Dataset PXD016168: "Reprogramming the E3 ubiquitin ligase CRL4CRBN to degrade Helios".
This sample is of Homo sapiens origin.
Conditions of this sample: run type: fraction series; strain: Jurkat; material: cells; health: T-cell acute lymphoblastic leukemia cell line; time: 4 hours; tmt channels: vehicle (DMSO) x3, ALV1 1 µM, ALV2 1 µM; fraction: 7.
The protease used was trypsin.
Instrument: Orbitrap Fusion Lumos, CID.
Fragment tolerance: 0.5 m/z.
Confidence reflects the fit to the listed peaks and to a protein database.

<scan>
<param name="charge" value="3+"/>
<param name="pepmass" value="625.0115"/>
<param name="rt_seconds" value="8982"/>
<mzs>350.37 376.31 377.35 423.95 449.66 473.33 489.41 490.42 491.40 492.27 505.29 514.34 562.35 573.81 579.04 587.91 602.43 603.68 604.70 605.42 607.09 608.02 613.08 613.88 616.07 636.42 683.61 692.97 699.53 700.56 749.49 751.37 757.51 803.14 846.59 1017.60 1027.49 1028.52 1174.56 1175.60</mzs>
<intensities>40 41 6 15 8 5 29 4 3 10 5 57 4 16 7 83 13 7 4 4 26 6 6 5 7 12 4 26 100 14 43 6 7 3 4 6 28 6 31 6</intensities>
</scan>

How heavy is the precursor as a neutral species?
1872.013 Da, from (m/z − 1.00728) × 3.

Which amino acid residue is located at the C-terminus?
Lysine, i.e. K.

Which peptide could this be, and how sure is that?
[TMT6plex]-TYEQM[Oxidation]EFPLLK[TMT6plex]
Confidence: 99%

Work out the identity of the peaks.
350.37	y4^2+
376.31	y1
377.35	y1 13C
423.95	y5^2+
449.66	b5^2+
489.41	y2
490.42	y2 13C
505.29	b6-18^2+
514.34	b6^2+
587.91	b7^2+
602.43	y3
605.42	b3-18
636.42	b8^2+
692.97	b9^2+
699.53	y4
700.56	y4 13C
749.49	b10^2+
751.37	b4
846.59	y5
1027.49	b6
1028.52	b6 13C
1174.56	b7
1175.60	b7 13C

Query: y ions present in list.
y1, y2, y3, y4 and y5.

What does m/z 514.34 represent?
At m/z 514.34: b6^2+, corresponding to the first 6 residues (TYEQME), charge 2+.

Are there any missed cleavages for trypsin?
The peptide contains none.

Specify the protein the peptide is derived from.
Activity-dependent neuroprotector homeobox protein (ADNP, Q9H2P0), residues 718 to 728.